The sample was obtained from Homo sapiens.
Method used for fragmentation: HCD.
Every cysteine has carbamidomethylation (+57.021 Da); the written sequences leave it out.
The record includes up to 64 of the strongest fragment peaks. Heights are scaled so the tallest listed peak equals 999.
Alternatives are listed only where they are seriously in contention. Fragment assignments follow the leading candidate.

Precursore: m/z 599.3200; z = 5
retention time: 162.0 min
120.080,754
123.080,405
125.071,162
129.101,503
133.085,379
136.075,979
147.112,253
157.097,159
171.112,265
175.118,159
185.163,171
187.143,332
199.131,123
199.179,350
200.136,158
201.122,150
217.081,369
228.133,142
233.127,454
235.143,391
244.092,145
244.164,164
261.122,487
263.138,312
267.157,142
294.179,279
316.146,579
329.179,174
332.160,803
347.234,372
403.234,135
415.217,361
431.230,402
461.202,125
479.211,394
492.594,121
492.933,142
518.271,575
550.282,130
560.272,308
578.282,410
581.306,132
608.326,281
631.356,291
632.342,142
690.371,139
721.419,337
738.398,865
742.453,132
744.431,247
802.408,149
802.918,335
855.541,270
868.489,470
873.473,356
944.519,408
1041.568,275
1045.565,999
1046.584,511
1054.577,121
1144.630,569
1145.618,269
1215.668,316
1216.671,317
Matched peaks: {"147.11": "y1 +K", "294.18": "y2 +F", "518.27": "y4 +SH", "631.36": "y5 +L", "744.43": "y6 +L", "873.47": "y7 +E", "944.52": "y8 +A", "1045.57": "y9 +T", "1144.63": "y10 +V", "1215.67": "y11 +A", "738.40": "y13^2 +PY", "492.59": "y13^3", "129.10": "y1-H2O", "185.16": "a2", "316.15": "internal VSE", "332.16": "internal APY", "415.22": "internal VSEV", "431.23": "internal PYAV", "479.21": "internal YVSE", "120.08": "immonium F", "136.08": "immonium Y", "492.93": "y13^3 M+1", "1216.67": "y11 M+1"}
Ranking:
1. VLACRYVSEVVIGAPYAVTAELLSHFK (highly likely, 90%)
Elemental formula: C138H218N34O38S
Matched intensity: 51%
Bonds covered: 11 of 26
Protein match: Ethanolamine-phosphate cytidylyltransferase (PCYT2, Q99447)
Species: Homo sapiens
Precursor neutral mass: 2991.564 Da
Order taken from the database: V1-A14, P15-Y16, S24-H25